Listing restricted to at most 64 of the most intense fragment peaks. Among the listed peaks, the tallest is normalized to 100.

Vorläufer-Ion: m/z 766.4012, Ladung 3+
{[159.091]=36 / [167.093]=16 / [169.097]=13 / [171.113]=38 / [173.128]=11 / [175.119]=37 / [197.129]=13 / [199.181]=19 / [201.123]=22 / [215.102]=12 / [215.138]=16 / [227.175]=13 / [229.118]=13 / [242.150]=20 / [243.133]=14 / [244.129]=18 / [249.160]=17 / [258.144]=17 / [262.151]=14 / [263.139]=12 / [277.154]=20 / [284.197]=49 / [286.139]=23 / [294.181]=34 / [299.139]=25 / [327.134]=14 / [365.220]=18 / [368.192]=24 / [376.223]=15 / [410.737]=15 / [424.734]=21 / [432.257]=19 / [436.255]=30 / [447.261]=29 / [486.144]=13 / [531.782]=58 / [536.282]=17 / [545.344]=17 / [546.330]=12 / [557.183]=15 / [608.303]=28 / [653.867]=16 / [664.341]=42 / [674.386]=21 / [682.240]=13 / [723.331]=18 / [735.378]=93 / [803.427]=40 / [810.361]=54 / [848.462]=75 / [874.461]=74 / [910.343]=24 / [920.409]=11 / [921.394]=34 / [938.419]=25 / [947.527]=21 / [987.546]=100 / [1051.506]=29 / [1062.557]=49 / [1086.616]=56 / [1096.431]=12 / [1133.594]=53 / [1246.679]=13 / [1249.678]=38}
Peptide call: [Carbamidomethyl]-LDLHQAIVDAIIQSDGDAAFK
Probability correct: 75%
Alternatives: LDLH[Carbamidomethyl]QAIVDAIIQSDGDAAFK (confidence 10%)
The doubt is over which residue is modified.
From protein: Uncharacterized HTH-type transcriptional regulator YieP (yieP, P31475); Location: 199-219; Species: Escherichia coli
Explained peaks, taking the likeliest candidate: b1 at 171.113; int. II-CO at 199.181; int. DL-CO at 201.123; int. VD at 215.102; int. II at 227.175; int. DL at 229.118; int. IQ at 242.150; a2 at 258.144; y2-NH3 at 277.154; int. AIV at 284.197; b2 at 286.139; y2 at 294.181; y3 at 365.220; b6++ at 368.192; b7++ at 424.734; y4 at 436.255; b9++ at 531.782; b4 at 536.282; y6 at 608.303; b5 at 664.341; y7 at 723.331; b6 at 735.378; y8 at 810.361; b7 at 848.462; y9-H2O at 920.409; y9-NH3 at 921.394; y9 at 938.419; b8 at 947.527; y10 at 1051.506; b9 at 1062.557; b10 at 1133.594; b11 at 1246.679

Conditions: The sample derives from Escherichia coli. Proteolysis: trypsin. MS instrument: Q Exactive | fragmentation: HCD.